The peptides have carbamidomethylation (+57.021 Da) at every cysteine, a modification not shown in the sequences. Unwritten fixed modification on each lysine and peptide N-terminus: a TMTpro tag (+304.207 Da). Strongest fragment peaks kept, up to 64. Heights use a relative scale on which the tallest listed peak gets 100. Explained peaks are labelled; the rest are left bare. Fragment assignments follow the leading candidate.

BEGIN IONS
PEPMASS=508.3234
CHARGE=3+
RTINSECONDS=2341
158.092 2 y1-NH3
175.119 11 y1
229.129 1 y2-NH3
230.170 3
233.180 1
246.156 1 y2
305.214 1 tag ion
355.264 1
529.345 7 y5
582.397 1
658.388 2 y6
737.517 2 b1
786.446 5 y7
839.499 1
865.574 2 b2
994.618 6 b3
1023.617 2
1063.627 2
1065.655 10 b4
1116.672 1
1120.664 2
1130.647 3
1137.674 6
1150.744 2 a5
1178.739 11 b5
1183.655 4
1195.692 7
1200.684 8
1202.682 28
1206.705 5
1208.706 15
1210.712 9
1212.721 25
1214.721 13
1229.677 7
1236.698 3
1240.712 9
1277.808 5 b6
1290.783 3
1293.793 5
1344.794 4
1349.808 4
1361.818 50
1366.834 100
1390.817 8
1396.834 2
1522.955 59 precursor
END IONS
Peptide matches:
#1 KQEALVAR 0.90
Modified residues: only the fixed ones
Elemental formula: C55[13C]14H121N15[15N]4O18
Calculated mass: 1521.9488 Da
Precursor mass error: -0.3 ppm
Matched intensity: 28%
Backbone bonds with an ion: 7 of 7
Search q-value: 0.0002
Stretches of unproven order: none

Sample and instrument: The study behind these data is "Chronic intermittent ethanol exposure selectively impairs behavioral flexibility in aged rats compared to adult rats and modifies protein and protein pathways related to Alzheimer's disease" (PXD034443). Sample from Rattus norvegicus. Conditions of this sample: material: hippocampus; time: young adult (8 weeks old at start); tmt mix: ethanol gavage and water gavage rats; fraction: 8. Digest: trypsin. Note that the instrument was Q Exactive HF.